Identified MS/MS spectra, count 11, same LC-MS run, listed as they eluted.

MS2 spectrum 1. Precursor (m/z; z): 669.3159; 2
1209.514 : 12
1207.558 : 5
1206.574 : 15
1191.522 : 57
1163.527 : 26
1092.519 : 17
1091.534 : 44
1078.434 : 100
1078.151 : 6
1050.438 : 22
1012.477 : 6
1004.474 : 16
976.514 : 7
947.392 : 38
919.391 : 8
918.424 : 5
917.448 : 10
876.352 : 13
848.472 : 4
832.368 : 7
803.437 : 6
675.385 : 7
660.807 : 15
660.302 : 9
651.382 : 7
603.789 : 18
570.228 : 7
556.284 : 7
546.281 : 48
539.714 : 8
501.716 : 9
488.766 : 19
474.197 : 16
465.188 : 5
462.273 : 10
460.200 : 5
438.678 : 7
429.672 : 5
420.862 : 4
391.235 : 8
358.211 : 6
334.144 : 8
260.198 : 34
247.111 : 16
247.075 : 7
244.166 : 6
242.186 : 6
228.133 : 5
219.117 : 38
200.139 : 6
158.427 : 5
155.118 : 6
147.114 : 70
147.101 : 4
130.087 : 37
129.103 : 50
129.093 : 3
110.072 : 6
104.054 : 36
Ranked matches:
  MDDQTREAMLK, almost certain, 99%
PTMs: none; Precursor error: +4.3 ppm; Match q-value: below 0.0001; Species: Acididesulfobacillus acetoxydans
Interpreted peaks:
M immonium 104.05
y1-H2O+ 129.10
y1-NH3+ 130.09
y1+ 147.11
y2-H2O+ 242.19
b2+ 247.08
y2+ 260.20
y3+ 391.24
b7-H2O++ 429.67
b7++ 438.68
y4+ 462.27
b8-H2O++ 465.19
b8++ 474.20
y8++ 488.77
b9++ 539.71
y9++ 546.28
y10++ 603.79
precursor-H2O++ 660.30
precursor-NH3++ 660.81
y7+ 848.47
b7+ 876.35
a8+ 919.39
b8+ 947.39
y8+ 976.51
a9+ 1050.44
b9+ 1078.43
y9+ 1091.53
b10+ 1191.52
y10+ 1206.57

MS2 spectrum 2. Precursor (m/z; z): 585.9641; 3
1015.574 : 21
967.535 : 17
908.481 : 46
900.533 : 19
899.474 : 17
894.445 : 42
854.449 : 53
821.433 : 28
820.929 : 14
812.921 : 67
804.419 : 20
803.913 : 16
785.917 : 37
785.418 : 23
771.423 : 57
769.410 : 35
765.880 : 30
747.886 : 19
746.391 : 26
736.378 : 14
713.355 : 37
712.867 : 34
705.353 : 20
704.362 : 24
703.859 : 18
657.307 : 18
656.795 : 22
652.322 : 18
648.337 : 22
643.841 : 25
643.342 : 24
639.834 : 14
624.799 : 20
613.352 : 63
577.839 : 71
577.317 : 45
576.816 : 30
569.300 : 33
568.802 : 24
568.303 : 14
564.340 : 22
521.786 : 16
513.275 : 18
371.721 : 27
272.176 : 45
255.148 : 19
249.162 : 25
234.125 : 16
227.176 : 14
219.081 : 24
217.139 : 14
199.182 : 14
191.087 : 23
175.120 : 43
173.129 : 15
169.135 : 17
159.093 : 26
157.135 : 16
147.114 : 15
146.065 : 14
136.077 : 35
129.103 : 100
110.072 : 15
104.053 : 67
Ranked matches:
  MSIEQMKHGTPMPIR, almost certain, 98%
PTMs: none; Precursor error: +4.2 ppm; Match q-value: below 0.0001; Species: Acididesulfobacillus acetoxydans
Interpreted peaks:
M immonium 104.05
H immonium 110.07
y1+ 175.12
a2+ 191.09
b2+ 219.08
y13+++ 513.28
y5+ 613.35
y11-NH3++ 639.83
y11++ 648.34
y12-H2O++ 703.86
y12-H2O++ isotope 704.36
y12++ 712.87
y13++ 769.41
y7+ 771.42
y14-H2O++ 803.91
y14-NH3++ 804.42
y14++ 812.92
y8+ 908.48

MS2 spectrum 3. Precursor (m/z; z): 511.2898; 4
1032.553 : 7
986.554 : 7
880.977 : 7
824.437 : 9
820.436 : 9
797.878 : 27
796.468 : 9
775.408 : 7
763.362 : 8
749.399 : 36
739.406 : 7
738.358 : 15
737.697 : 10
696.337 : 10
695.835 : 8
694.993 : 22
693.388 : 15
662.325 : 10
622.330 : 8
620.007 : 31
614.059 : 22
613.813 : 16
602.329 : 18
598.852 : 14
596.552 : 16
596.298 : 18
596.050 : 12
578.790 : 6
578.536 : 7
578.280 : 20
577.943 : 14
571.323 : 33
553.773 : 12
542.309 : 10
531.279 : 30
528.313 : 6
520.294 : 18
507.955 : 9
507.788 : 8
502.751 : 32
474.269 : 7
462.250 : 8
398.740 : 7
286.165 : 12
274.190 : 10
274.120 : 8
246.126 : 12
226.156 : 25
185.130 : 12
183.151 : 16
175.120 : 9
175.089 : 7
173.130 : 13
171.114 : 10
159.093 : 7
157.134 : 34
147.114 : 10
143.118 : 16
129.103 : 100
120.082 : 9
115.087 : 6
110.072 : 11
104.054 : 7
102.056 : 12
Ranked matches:
  ALPLEEKTKSGIIMPDTAK, highly likely, 90%
PTMs: none; Precursor error: +8.4 ppm; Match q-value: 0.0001; Species: Acididesulfobacillus acetoxydans
Interpreted peaks:
E immonium 102.06
M immonium 104.05
y1-H2O+ 129.10
y1+ 147.11
a2+ 157.13
b2+ 185.13
y5+ 531.28
y17+++ 620.01
y12-H2O++ 622.33
y6+ 662.33
y7+ 775.41
y15++ 824.44
y16++ 880.98
y10+ 1032.55

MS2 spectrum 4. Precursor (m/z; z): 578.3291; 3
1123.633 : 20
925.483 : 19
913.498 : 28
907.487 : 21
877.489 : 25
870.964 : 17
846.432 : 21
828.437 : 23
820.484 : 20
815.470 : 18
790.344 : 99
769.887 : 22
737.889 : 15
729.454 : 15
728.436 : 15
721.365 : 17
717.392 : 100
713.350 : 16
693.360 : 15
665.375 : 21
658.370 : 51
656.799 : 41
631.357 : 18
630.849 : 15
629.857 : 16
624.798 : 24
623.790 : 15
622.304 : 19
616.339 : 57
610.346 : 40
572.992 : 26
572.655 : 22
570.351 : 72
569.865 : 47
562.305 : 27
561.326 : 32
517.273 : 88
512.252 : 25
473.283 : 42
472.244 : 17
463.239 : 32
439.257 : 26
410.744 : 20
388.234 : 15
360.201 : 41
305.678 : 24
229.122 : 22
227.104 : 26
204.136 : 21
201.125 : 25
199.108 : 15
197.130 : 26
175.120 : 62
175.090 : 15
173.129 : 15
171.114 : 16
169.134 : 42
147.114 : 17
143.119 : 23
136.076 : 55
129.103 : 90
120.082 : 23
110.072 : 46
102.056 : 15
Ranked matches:
  VRFAPSPTGPLHIGGAR, highly likely, 90%
PTMs: none; Precursor error: +7.0 ppm; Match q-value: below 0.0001; Species: Acididesulfobacillus acetoxydans
Interpreted peaks:
H immonium 110.07
F immonium 120.08
y1+ 175.12
y6++ 305.68
y4+ 360.20
y8++ 410.74
y9++ 439.26
y5+ 473.28
precursor-NH3+++ 572.66
precursor-NH3+++ isotope 572.99
y6+ 610.35
b12++ 630.85
b6+ 658.37
y8+ 820.48
b9+ 913.50
b11+ 1123.63
Apparently also in the isolation window: KYGYYDPETVENVR, charge 3, m/z 578.28; its peaks: y3+ 388.23, b4+ 512.25, y4+ 517.27, y6+ 717.39, b6+ 790.34, y7+ 846.43

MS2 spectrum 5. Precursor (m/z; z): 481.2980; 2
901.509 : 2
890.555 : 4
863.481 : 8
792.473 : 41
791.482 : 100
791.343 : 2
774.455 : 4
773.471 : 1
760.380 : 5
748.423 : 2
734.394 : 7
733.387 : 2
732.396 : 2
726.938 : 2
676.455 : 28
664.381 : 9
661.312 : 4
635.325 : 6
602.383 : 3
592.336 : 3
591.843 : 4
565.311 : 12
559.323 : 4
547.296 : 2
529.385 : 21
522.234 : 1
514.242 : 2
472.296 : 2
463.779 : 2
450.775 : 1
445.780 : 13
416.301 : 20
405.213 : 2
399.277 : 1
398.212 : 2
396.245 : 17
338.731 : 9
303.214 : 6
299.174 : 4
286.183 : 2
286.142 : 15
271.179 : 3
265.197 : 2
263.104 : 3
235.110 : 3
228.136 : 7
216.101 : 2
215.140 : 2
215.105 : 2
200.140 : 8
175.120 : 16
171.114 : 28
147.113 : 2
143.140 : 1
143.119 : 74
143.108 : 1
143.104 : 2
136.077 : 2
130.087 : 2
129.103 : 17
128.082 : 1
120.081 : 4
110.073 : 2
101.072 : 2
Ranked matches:
  AVDFLLKR, almost certain, 99%
PTMs: none; Precursor error: +6.0 ppm; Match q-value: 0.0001; Species: Acididesulfobacillus acetoxydans
Interpreted peaks:
F immonium 120.08
a2+ 143.12
b2+ 171.11
y1+ 175.12
VD internal 215.11
DF-CO internal 235.11
DF internal 263.10
y4++ 265.20
b3+ 286.14
y2+ 303.21
y5++ 338.73
y6++ 396.25
y3-NH3+ 399.28
y3+ 416.30
y7++ 445.78
precursor-H2O++ 472.30
y4+ 529.39
y5+ 676.46
y6-H2O+ 773.47
y6-NH3+ 774.46
y6+ 791.48
y7+ 890.56
Apparently also in the isolation window: VAGAVGFSVR, charge 2, m/z 481.78; its peaks: b3+ 228.14, b4+ 299.17, y5+ 565.31, y6+ 664.38, y9+ 863.48

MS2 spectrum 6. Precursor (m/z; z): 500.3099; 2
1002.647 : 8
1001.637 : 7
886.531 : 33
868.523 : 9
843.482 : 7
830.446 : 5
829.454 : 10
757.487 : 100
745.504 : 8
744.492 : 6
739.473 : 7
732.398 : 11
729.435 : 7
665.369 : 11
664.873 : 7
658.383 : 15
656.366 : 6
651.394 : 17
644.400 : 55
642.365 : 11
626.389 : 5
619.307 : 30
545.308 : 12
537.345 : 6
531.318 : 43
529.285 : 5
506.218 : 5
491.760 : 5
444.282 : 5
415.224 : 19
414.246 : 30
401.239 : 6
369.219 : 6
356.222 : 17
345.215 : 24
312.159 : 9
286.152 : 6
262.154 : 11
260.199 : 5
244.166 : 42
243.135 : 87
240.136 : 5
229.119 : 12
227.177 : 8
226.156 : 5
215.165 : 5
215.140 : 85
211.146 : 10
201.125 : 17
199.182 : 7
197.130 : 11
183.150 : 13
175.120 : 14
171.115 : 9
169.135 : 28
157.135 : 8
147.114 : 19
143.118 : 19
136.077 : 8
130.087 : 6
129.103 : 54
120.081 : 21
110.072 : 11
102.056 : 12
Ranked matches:
  LELLSVTPK, almost certain, 99%
PTMs: none; Precursor error: +4.0 ppm; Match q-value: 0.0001; Species: Acididesulfobacillus acetoxydans
Interpreted peaks:
E immonium 102.06
y1-H2O+ 129.10
y1-NH3+ 130.09
y1+ 147.11
LL-CO internal 199.18
LS internal 201.13
a2+ 215.14
y2-H2O+ 226.16
LL internal 227.18
b2+ 243.14
y2+ 244.17
y3+ 345.22
b3+ 356.22
LSVT internal 401.24
y4+ 444.28
y5+ 531.32
y6-H2O+ 626.39
y6+ 644.40
y7-H2O+ 739.47
y7+ 757.49
y8-H2O+ 868.52
y8+ 886.53

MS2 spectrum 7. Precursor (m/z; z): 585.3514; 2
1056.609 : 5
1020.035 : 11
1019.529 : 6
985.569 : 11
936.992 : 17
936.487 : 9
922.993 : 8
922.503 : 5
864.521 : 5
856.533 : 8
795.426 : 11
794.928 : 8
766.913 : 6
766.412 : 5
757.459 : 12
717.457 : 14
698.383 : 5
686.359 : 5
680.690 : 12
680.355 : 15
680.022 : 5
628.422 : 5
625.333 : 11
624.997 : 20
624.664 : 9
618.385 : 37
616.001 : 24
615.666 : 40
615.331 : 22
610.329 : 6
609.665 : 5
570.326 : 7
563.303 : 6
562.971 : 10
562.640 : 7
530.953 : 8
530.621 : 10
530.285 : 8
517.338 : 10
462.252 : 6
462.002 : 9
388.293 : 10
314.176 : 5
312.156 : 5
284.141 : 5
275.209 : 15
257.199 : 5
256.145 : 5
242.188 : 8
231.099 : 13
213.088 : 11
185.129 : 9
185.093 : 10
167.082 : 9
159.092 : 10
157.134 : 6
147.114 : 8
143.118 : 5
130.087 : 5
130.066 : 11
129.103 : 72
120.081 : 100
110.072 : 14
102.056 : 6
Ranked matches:
  LAEVEQVLLR, highly likely, 90%
PTMs: none; Precursor error: +5.7 ppm; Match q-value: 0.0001; Species: Acididesulfobacillus acetoxydans
Interpreted peaks:
E immonium 102.06
a2+ 157.13
b2+ 185.13
b3+ 314.18
y5+ 628.42
y6+ 757.46
y7+ 856.53
y8+ 985.57
y9+ 1056.61

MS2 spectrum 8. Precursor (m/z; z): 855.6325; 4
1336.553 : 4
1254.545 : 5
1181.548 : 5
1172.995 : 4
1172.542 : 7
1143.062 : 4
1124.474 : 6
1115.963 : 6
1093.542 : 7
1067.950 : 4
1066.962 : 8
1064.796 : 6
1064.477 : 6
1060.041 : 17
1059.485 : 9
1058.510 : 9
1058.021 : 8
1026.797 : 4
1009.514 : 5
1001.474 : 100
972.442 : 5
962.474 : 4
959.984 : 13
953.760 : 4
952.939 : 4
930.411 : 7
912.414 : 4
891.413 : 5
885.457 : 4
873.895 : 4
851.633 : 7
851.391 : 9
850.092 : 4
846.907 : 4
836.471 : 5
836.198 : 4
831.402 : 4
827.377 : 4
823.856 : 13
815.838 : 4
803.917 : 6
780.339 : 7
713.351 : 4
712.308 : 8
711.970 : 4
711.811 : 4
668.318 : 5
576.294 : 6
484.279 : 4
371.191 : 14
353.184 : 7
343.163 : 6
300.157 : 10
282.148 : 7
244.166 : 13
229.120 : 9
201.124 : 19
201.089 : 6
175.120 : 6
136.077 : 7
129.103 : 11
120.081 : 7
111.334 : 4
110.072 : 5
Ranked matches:
  DLNYDKYFLDGSENVSHSEEYNSHNTWR, highly likely, 90%
PTMs: none; Precursor error: +7.2 ppm; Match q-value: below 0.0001; Species: Acididesulfobacillus acetoxydans
Interpreted peaks:
H immonium 110.07
F immonium 120.08
Y immonium 136.08
y1+ 175.12
a2+ 201.12
b2+ 229.12
b3+ 343.16
y4+ 576.29
y11++ 711.81
y5+ 713.35
y12++ 780.34
y13++ 823.86
b7+ 912.41
y15++ 930.41
b8+ 1059.49
y26+++ 1064.48
y18++ 1066.96
y19-NH3++ 1115.96
y19++ 1124.47
y21++ 1254.55

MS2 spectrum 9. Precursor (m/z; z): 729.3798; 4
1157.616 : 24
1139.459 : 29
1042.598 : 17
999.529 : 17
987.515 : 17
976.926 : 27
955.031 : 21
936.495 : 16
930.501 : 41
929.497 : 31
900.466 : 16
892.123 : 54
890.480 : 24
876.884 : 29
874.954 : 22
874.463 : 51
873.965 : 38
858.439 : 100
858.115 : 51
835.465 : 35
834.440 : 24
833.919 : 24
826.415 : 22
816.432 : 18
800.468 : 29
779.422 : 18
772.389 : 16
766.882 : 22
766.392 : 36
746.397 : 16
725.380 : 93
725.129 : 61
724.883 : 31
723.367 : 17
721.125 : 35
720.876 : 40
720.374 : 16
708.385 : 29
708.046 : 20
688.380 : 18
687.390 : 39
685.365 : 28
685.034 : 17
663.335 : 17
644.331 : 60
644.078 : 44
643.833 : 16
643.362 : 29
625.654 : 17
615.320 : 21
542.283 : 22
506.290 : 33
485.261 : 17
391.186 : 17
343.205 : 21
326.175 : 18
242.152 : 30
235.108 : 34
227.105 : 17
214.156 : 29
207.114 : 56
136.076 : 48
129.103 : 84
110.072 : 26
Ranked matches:
  QLTPEMAFHLGQAGAYVLSKEHPHPR, highly likely, 90%
PTMs: none; Precursor error: +6.6 ppm; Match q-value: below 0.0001; Species: Acididesulfobacillus acetoxydans
Interpreted peaks:
H immonium 110.07
Y immonium 136.08
a2+ 214.16
b2+ 242.15
b3-NH3+ 326.18
b3+ 343.21
y8-H2O++ 485.26
y4+ 506.29
y9-NH3++ 542.28
y23++++ 643.83
y23++++ isotope 644.08
y23++++ 2nd isotope 644.33
y12-H2O++ 708.39
precursor-H2O++++ 724.88
precursor-NH3++++ 725.13
precursor-NH3++++ isotope 725.38
y6+ 772.39
y23+++ 858.12
y16++ 873.97
y16++ isotope 874.46
y7+ 900.47
y25+++ 929.50
y17++ 930.50
y8+ 987.52

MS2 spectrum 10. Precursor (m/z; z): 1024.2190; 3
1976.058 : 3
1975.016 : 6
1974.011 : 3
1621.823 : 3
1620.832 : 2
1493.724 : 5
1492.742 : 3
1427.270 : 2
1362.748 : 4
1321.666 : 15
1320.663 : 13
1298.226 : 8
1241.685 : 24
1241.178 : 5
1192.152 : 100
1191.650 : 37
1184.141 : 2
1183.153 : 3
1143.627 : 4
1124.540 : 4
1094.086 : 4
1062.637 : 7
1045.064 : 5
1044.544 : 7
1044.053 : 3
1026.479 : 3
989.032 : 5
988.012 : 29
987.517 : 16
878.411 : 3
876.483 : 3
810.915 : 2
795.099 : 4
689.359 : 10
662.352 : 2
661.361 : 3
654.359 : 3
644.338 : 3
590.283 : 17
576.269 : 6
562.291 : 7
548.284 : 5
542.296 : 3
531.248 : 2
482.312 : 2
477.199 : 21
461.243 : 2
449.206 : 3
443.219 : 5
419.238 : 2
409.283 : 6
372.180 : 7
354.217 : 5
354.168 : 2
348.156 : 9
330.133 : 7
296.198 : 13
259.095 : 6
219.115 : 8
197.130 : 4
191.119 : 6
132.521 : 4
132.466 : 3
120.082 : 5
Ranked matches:
  FAEEIVPVVIPQKKGDPVVFSQDEFPR, almost certain, 99%
PTMs: none; Precursor error: +5.7 ppm; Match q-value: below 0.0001; Species: Acididesulfobacillus acetoxydans
Interpreted peaks:
F immonium 120.08
a2+ 191.12
b2+ 219.12
VPV internal 296.20
AEE internal 330.13
b3+ 348.16
EEI-H2O internal 354.17
PQK internal 354.22
EEI internal 372.18
IVPV internal 409.28
y3+ 419.24
a4+ 449.21
b4+ 477.20
PQKK internal 482.31
y4+ 548.28
a5+ 562.29
b5+ 590.28
PQKKGD internal 654.36
a6+ 661.36
b6+ 689.36
y14++ 810.92
y7+ 878.41
y17++ 987.52
y17++ isotope 988.01
y18++ 1044.05
y9+ 1124.54
y21++ 1191.65
y21++ isotope 1192.15
y22++ 1241.18
y11+ 1320.66
y11+ isotope 1321.67
y17+ 1974.01
y17+ isotope 1975.02

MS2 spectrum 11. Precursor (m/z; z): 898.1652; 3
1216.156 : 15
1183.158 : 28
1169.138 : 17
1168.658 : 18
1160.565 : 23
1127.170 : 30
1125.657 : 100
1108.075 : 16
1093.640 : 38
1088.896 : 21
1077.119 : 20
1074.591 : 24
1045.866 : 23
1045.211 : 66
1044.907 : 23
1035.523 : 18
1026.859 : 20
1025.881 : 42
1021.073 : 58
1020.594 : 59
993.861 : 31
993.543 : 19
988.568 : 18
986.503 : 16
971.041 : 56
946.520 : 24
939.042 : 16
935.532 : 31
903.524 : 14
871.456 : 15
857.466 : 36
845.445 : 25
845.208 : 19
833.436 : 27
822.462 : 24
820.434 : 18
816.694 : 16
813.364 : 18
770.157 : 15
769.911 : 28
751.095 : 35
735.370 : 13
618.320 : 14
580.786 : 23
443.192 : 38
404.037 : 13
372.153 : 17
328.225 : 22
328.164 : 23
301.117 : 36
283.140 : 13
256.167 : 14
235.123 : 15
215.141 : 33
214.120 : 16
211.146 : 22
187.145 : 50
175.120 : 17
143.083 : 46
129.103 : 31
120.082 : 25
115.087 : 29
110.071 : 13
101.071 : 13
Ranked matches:
  AAANDPIVANIQAQLKQIGM[+15.9949]NVQLR, highly likely, 90%
PTMs: oxidation on M20; Precursor error: +9.2 ppm; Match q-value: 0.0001; Species: Acididesulfobacillus acetoxydans
Interpreted peaks:
Q immonium 101.07
a2+ 115.09
b2+ 143.08
y1+ 175.12
b3+ 214.12
AND internal 301.12
b4+ 328.16
AAND internal 372.15
b5+ 443.19
b8-NH3+ 735.37
y7+ 833.44
y16-CH4SO++ 903.52
y16++ 935.53
y17-CH4SO++ 939.04
y8+ 946.52
y17++ 971.04
y18++ 1020.59
y9+ 1074.59
y19++ 1077.12
y20++ 1125.66
y21++ 1183.16

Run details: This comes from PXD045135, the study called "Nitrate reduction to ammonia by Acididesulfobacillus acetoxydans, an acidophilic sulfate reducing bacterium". Sampled organism(s): Acididesulfobacillus acetoxydans. Sample details: strain: DSM 29876; material: cells; medium: anoxic basal medium with glycerol and yeast extract; time: mid-exponential phase; treatment: sulfate as electron acceptor (20 mM sulfate). The protease here was trypsin. Instrument and fragmentation method: Orbitrap Exploris 480, HCD.